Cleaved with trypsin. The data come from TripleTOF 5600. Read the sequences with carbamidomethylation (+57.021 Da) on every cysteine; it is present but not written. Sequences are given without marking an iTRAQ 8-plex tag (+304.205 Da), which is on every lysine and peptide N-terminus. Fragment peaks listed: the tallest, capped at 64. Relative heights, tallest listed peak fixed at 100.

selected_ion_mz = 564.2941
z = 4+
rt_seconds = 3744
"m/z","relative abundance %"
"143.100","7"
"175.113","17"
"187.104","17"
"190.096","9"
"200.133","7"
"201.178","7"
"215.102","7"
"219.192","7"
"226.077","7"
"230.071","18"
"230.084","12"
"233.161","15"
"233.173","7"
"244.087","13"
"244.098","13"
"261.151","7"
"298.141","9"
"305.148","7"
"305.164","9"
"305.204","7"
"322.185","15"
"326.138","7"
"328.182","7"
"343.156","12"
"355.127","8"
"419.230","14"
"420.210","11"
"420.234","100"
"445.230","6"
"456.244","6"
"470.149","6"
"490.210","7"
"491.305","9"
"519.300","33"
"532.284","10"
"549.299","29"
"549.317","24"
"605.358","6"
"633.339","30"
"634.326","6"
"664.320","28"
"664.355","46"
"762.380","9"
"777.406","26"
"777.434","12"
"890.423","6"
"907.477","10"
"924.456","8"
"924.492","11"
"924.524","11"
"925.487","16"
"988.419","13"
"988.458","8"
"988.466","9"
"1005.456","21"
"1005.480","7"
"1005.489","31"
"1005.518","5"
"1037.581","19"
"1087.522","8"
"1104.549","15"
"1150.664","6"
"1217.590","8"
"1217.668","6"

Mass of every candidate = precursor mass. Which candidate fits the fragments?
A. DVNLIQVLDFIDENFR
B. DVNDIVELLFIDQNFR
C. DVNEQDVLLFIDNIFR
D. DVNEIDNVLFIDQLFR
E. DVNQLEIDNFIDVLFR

Selected: C, DVNEQDVLLFIDNIFR.

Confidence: firm
Annotation:
* 175.113 = y1
* 187.104 = int DV-CO
* 215.102 = int DV
* 305.164 = y2-NH3
* 322.185 = y2
* 328.182 = int DVL
* 343.156 = int VNE
* 420.234 = b1
* 456.244 = int QDVL
* 491.305 = a2
* 519.300 = b2
* 532.284 = y4-NH3
* 549.317 = y4
* 605.358 = a3
* 633.339 = b3
* 664.355 = y5
* 762.380 = b4
* 777.434 = y6
* 890.423 = b5
* 907.477 = y7-NH3
* 924.492 = y7
* 988.458 = b6-NH3
* 1005.480 = b6
* 1037.581 = y8
* 1087.522 = b7-NH3
* 1104.549 = b7
* 1150.664 = y9
* 1217.668 = b8